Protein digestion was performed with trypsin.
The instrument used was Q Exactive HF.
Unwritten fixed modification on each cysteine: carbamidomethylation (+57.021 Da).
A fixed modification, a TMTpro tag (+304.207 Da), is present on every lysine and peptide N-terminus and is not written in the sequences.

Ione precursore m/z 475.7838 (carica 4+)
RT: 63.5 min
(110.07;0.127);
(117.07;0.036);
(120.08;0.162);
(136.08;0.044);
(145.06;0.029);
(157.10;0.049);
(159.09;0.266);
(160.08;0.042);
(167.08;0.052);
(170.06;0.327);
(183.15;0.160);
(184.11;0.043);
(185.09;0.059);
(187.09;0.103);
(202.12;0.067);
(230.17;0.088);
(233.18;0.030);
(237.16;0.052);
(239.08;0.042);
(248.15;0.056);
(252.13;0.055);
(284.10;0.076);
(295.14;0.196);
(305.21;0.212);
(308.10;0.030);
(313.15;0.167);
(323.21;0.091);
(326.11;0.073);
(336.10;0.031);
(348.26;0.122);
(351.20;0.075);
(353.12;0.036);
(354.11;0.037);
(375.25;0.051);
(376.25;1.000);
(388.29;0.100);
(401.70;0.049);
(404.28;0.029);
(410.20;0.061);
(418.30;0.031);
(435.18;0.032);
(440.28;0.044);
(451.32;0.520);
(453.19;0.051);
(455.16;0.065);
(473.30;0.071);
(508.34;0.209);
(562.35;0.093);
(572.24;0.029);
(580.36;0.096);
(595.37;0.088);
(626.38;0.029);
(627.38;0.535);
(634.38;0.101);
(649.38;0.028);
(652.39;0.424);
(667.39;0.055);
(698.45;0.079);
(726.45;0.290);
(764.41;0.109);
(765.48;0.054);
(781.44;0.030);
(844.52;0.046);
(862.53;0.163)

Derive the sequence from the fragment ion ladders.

Neutral precursor mass: 1899.106 Da, from m/z 475.7838 at charge 4+.

y-ion series, C-terminus onward, starting at 19.018 (water plus a proton):
y1 451.32: +432.30 = K(+304.21)
y2 508.34: +57.02 = G
y3 595.37: +87.03 = S
y4 652.39: +57.02 = G
y5 765.48: +113.09 = L/I
y6 862.53: +97.05 = P
From the last y ion to the intact peptide (MH+): 1037.58 = an open gap

The b ladder begins at 1.007 (a proton) and is read from the N-terminus:
b1 376.25: +375.24 = A with the terminal +304.21
b2 473.30: +97.05 = P
b4 627.38: +154.08 = possibly G + P
b5 726.45: +99.07 = V

Given the precursor mass, the b ion at 726.45 and the y ion at 862.53 break bonds that are 312.14 apart: an open gap

From these steps alone: AP[154.08]V[312.14]PLGSGK. L is written for L/I.

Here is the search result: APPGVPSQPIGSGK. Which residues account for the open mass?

- PG: calculated 154.074, observed 154.08
- PSQ: calculated 312.143, observed 312.14
Total: 1899.107 Da calculated, 1899.106 Da from the precursor.

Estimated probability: 99%
Matched peaks: y1 (451.32), y2 (508.34), y3 (595.37), y4 (652.39), y5 (765.48), y6 (862.53), b1 (376.25), b2 (473.30), b4 (627.38), b5 (726.45), y4-H2O (634.38), y6-H2O (844.52), a1 (348.26), a5 (698.45), GS-CO internal (117.07), GS internal (145.06), GV internal (157.10), PS-H2O internal (167.08), PS internal (185.09), PPG internal (252.13), PSQ-H2O internal (295.14), PSQ internal (313.15), PPGV internal (351.20), PSQP internal (410.20), intact tag (305.21)